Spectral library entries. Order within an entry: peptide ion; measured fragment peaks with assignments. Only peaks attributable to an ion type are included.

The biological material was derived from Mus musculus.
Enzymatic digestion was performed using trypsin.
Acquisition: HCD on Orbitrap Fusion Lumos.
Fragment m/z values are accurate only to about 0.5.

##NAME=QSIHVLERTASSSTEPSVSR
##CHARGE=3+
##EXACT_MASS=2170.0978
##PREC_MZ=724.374
M/Z	Intensity	ion
329.17	13	b3
615.11	33	y17+++
699.27	30	b13++
718.63	999	prec-H2O+++
803.98	98	y15++
814.12	23	b15++
922.10	113	y17++
1036.51	14	y10
How sure: high

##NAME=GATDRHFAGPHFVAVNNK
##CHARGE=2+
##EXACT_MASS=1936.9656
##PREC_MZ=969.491
M/Z	Intensity	ion
244.32	63	y2-NH3
345.36	54	b4
375.28	193	y3
545.44	175	y5
574.44	158	b11++
648.10	88	b12++
697.53	127	b13++
733.15	512	b14++
785.45	170	b7
797.57	341	y14++
856.65	154	b8
905.73	431	y16++
960.80	999	prec-H2O++
961.47	548	prec-NH3++
1153.87	90	y11
1294.82	191	b12
1393.83	104	b13
1447.69	59	b14-NH3
How sure: high

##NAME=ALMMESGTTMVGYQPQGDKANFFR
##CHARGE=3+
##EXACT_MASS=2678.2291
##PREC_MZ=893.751
M/Z	Intensity	ion
157.16	429	a2 or y1-H2O
175.15	365	y1
185.07	539	b2
235.22	161	y3++
316.26	496	b3
590.38	707	y10++
764.47	484	y13++ or y6-H2O
799.71	261	b15++
814.03	576	y14++
879.66	594	y15++
930.14	412	y16++
954.57	280	y8
1052.30	452	y19++
1117.32	673	y20++
1179.86	468	b22++ or y10
1182.87	999	y21++
1209.52	142	b12
1248.53	470	y22++
How sure: high

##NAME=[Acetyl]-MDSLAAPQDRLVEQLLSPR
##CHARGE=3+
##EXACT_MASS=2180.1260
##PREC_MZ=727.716
M/Z	Intensity	ion
174.07	54	b1
272.18	62	y2
289.00	65	b2
358.04	222	b3-H2O
376.09	158	b3
471.10	176	b4-H2O
472.22	100	y4
489.13	188	b4
490.19	65	b4 isotope
560.17	172	b5
561.17	40	b5 isotope
585.44	31	y5
605.86	54	y10++
631.22	61	b6
776.09	614	y13++
811.62	511	y14++
842.43	47	y7
847.09	999	y15++
903.67	107	y16++
1004.64	134	y18++
1240.59	14	b11
How sure: high

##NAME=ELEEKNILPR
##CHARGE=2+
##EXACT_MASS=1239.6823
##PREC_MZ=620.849
M/Z	Intensity	ion
175.11	59	y1
215.24	209	a2
225.15	72	b2-H2O
243.18	118	b2
272.15	164	y2
354.08	56	b3-H2O
370.75	47	y6++
372.14	39	b3
385.28	205	y3
386.16	50	y3 isotope
435.46	63	y7++
498.32	102	y4
499.74	114	y8++
556.50	224	y9++
611.81	550	prec-H2O++
612.41	999	y5
740.60	134	y6
741.49	67	y6 isotope
869.53	99	y7
952.47	27	b8-NH3
998.50	167	y8
999.60	81	y8 isotope
How sure: high

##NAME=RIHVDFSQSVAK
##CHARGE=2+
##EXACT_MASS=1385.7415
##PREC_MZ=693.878
M/Z	Intensity	ion
129.11	611	a1
147.14	373	y1
218.12	491	y2
492.19	768	b8++
535.85	715	b9++
621.23	999	b5
684.49	423	prec-H2O++
766.44	270	y7
855.36	120	b7
1070.67	240	b9
1141.62	163	a10
1169.63	278	b10
1223.67	134	b11-NH3
1240.67	324	b11
How sure: high